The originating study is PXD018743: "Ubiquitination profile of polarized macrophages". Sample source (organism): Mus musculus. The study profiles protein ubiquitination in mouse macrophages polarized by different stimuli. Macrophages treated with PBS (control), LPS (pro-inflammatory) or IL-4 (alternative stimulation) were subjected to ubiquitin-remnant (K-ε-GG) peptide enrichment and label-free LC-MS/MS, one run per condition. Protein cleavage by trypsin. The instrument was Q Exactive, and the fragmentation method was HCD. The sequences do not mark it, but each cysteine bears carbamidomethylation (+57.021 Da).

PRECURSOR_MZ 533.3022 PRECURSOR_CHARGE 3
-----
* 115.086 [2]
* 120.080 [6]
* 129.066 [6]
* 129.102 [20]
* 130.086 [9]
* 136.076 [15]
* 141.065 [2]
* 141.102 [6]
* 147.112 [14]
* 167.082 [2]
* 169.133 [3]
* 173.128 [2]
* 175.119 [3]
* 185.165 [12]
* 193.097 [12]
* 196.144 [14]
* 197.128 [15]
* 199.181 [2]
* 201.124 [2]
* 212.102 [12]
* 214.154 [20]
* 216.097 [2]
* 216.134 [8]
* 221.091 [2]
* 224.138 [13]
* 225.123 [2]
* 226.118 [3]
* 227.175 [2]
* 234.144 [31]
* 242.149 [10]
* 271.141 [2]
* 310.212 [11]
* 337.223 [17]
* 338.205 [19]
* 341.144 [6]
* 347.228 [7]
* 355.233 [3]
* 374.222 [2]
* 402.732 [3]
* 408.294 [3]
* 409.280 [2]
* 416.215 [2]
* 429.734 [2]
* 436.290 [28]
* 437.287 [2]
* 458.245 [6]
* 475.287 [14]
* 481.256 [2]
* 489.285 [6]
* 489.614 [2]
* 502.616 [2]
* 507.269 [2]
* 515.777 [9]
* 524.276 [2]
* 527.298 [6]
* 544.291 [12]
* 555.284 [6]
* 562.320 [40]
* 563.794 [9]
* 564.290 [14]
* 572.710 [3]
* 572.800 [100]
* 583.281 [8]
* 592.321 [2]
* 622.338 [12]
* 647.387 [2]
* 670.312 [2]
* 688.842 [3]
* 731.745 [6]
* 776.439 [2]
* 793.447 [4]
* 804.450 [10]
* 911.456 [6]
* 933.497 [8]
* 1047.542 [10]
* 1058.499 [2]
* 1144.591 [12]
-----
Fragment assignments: internal GA at 129.066 | y1-H2O+ at 129.102 | y1-NH3+ at 130.086 | y1+ at 147.112 | internal VP-CO at 169.133 | internal VP at 197.128 | internal LI-CO at 199.181 | y4-NH3++ at 201.124 | internal PN at 212.102 | a2+ at 214.154 | internal SGA at 216.097 | y2-H2O+ at 216.134 | b2-H2O+ at 224.138 | b2-NH3+ at 225.123 | internal LI at 227.175 | y2+ at 234.144 | b2+ at 242.149 | internal IVP at 310.212 | b3-H2O+ at 337.223 | b3-NH3+ at 338.205 | internal PNE at 341.144 | y3+ at 347.228 | b3+ at 355.233 | y7++ at 402.732 | b4-H2O+ at 436.290 | y8-H2O++ at 458.245 | y5+ at 475.287 | y9++ at 524.276 | prec-H2O+++ at 527.298 | y6+ at 562.320 | y10-H2O++ at 563.794 | y10-NH3++ at 564.290 | y10++ at 572.800 | internal PNEK[GG] at 583.281 | y11++ at 622.338 | b6-H2O+ at 647.387 | internal PNEK[GG]S at 670.312 | y7+ at 804.450 | y8+ at 933.497 | y9+ at 1047.542 | y10+ at 1144.591
Peptide: QLIVPNEK[GG]SGALSK, probability 99%
Modifications: a diglycine remnant of ubiquitin on K8
Elemental formula: C69H120N20O23
Precursor mass error: +0.8 ppm
Explained intensity: 76%
Cleavages seen: 11 of 13
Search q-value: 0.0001
Protein: AP-3 complex subunit beta-1 (Ap3b1, Q9Z1T1)
Location: 580-593
Species: Mus musculus
Residues the ladder does not order: Q1-L2, G10-A11